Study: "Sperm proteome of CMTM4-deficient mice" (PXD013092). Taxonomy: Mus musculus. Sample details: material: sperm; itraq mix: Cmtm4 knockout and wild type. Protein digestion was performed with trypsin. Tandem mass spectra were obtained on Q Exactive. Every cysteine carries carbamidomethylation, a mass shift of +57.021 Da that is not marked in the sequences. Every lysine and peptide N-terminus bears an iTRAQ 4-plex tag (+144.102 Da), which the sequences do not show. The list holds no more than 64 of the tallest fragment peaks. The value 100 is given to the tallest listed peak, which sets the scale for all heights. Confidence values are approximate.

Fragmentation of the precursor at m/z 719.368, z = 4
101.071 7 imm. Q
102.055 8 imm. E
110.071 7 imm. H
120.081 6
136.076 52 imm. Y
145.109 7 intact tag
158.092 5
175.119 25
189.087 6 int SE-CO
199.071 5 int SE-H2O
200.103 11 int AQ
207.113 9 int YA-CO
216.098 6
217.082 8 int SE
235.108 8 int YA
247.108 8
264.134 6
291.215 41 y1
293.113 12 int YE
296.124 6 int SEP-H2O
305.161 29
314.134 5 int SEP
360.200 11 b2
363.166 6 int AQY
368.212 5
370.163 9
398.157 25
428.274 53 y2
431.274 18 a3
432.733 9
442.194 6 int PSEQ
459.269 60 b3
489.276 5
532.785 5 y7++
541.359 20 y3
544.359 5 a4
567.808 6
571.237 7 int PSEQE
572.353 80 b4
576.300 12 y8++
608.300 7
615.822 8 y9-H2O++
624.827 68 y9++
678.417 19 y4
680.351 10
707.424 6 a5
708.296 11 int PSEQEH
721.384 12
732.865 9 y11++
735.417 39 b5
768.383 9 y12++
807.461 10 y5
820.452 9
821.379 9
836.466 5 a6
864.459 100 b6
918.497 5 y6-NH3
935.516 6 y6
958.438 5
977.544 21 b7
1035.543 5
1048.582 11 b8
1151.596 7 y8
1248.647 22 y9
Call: TNVLYELAQYASEPSEQEHLHK, probability 99%
Modifications: only the fixed ones
Calculated monoisotopic mass: 2873.4439 Da
Intensity explained: 81%
Organism: Mus musculus
Measured neutral mass: 2873.443 Da